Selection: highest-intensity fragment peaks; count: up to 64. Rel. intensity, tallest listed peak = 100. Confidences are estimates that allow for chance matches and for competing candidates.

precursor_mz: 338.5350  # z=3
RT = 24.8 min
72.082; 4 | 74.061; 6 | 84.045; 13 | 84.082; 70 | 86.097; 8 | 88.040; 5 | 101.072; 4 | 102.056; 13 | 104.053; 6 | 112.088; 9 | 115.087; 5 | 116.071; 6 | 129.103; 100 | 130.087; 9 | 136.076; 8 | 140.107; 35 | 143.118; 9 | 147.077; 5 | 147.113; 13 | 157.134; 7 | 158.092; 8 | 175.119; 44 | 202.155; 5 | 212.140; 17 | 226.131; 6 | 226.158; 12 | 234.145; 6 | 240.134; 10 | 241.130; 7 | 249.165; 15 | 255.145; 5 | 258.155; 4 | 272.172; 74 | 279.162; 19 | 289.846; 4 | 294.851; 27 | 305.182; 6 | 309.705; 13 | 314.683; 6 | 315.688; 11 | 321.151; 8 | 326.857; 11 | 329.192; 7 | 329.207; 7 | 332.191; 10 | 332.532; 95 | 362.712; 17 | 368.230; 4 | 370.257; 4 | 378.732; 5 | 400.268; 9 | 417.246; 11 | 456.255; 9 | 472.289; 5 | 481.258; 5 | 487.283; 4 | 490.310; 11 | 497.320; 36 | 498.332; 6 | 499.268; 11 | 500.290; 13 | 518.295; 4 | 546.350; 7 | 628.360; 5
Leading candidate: EKKMPKPR 0.99
Mods: none; Chemical formula: C44H80N14O11S; Precursor error: -2.0 ppm; Share of listed intensity explained: 48%; Taxon: Homo sapiens; Observed mass: 1012.583 Da; Stretches of unproven order: E1-K2
Fragment annotation:
84.045  immonium E-H2O
84.082  immonium K-NH3
102.056  a1
104.053  immonium M
112.088  immonium R-NH3
158.092  y1-NH3
175.119  y1
240.134  b2-H2O
249.165  y4++
255.145  y2-NH3
272.172  y2
314.683  y5++
332.532  parent-H2O+++
362.712  b6-H2O++
368.230  b3-H2O
378.732  y6++
400.268  y3
497.320  y4
499.268  b4-H2O
628.360  y5

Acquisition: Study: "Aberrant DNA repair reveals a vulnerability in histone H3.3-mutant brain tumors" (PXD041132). Species: Homo sapiens. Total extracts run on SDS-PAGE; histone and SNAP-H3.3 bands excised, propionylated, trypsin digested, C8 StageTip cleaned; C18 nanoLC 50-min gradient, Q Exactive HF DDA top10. Sample details: strain: U2OS; material: cells (histone gel bands from total extract). Protease: trypsin. MS2 spectra: HCD, acquired on Q Exactive HF.